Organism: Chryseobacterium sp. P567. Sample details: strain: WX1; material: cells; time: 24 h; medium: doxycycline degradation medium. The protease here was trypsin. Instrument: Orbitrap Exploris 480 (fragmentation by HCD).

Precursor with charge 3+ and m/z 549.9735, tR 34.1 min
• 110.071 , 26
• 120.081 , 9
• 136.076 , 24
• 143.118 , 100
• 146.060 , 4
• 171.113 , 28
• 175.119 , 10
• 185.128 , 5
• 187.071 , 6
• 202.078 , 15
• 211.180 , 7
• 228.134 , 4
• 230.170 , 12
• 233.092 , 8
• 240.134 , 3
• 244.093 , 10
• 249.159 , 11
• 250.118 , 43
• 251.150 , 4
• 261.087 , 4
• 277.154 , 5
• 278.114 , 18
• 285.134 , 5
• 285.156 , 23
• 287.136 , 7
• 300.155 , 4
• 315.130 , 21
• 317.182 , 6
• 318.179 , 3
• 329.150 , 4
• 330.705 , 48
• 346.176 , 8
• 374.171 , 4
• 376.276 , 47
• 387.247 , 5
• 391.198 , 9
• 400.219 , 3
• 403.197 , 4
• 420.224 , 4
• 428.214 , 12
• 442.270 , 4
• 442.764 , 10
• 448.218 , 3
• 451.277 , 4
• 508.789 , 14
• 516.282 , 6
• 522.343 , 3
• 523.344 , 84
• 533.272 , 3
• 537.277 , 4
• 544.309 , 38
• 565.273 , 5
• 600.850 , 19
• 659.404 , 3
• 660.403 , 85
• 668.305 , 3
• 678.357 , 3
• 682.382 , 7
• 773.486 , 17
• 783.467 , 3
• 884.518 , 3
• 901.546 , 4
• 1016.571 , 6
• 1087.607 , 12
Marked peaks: 376.276 (y1), 523.344 (y2), 660.403 (y3), 330.705 (y3^2), 773.486 (y4), 387.247 (y4^2), 901.546 (y5), 451.277 (y5^2), 1016.571 (y6), 508.789 (y6^2), 1087.607 (y7), 544.309 (y7^2), 600.850 (y8^2), 682.382 (y9^2), 171.113 (b2), 285.156 (b3), 448.218 (b4), 884.518 (y5-NH3), 442.764 (y5-NH3^2), 143.118 (a2), 420.224 (a4), 185.128 (int IA), 187.071 (int AD), 228.134 (int LN), 244.093 (int DQ), 249.159 (int YI-CO), 250.118 (int NY-CO), 251.150 (int IH), 277.154 (int YI), 278.114 (int NY), 285.134 (int HF), 300.155 (int IAD), 315.130 (int ADQ), 391.198 (int LNY), 428.214 (int IADQ), 110.071 (Imm-H), 120.081 (Imm-F), 136.076 (Imm-Y), 230.170 (intact tag)
Shortlist:
1. GLNYIADQIHFK(+229.16), almost certain
Error: +0.2 ppm
Neutral mass: 1646.899 Da
Order not shown by the fragments: G1-L2